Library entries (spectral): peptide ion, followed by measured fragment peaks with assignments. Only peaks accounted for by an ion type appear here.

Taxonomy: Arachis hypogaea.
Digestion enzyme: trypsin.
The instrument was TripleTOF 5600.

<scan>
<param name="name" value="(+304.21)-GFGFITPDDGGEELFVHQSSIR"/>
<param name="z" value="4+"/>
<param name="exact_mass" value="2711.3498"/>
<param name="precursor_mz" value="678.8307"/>
<peak_mz>110.073 362.234 462.263 481.306 509.297 566.313 590.320 685.393 713.388 727.375 826.445 826.471 893.421 927.531 973.525 1086.622 1458.725 1785.844</peak_mz>
<int>20 31 19 22 23 91 25 56 100 83 33 49 24 14 22 11 12 15</int>
<ion>"imm. H" "b1" "y4" "a2" "b2" "b3" "y5" "a4" "b4" "y6" "y7" "b5" "y16(2+)" "b6" "y8" "y9" "y13" "y16"</ion>
</scan>
Confidence: confident

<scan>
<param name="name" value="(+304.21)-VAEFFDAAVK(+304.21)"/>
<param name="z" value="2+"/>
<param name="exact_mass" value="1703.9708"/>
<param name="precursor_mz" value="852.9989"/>
<peak_mz>376.289 404.281 451.311 475.310 550.388 604.353 621.422 692.458 751.444 807.484 898.514 954.559 1013.538 1066.544 1084.576 1101.630 1155.595 1230.661 1254.685 1301.691 1704.966</peak_mz>
<int>2 18 14 5 3 8 2 5 2 2 3 2 3 2 4 3 4 2 2 5 100</int>
<ion>"a1" "b1" "y1" "b2" "y2" "b3" "y3" "y4" "b4" "y5" "b5" "y6" "b6" "b7-H2O" "b7" "y7" "b8" "y8" "b9" "y9" "prec"</ion>
</scan>
Confidence: confident

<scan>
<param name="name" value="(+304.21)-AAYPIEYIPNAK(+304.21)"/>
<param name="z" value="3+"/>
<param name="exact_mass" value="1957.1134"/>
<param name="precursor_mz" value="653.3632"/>
<peak_mz>136.077 340.187 348.249 376.248 419.293 447.286 451.322 522.352 582.349 610.345 636.406 707.400 733.450 820.488 949.518 1112.590</peak_mz>
<int>65 14 3 40 10 69 21 17 28 100 8 15 63 16 33 15</int>
<ion>"imm. Y" "internal PIE" "a1" "b1" "a2" "b2" "y1" "y2" "a3" "b3" "y3" "b4" "y4" "b5" "b6" "b7"</ion>
</scan>
Confidence: confident